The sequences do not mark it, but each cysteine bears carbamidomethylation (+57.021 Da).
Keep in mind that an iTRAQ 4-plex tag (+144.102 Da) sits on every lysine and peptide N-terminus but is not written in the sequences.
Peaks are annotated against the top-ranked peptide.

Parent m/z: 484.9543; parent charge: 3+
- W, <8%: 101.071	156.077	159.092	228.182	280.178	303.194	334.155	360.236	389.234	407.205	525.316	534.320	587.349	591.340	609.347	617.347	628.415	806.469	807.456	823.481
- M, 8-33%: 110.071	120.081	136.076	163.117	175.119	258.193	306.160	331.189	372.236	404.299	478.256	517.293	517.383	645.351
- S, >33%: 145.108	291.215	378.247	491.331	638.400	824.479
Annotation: 101.071 immonium Q | 136.076 immonium Y | 145.108 intact tag | 258.193 b1 | 291.215 y1 | 389.234 b2 | 404.299 y2 | 517.293 b3 | 517.383 y3 | 628.415 y4-17 | 645.351 b4
Sequences that fit: {"LMQQYQILK": "99%"}
PTMs: only the fixed ones
Precursor mass error: -0.2 ppm
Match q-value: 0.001
Protein: Coiled-coil domain-containing protein 81 (Ccdc81, Q9D5W4)
Taxon: Mus musculus
Observed mass: 1451.841 Da

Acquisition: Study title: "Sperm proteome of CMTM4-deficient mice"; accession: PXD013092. Source species: Mus musculus. Recorded for this sample: material: sperm; itraq mix: Cmtm4 knockout and wild type. Proteolysis: trypsin. The instrument was Q Exactive.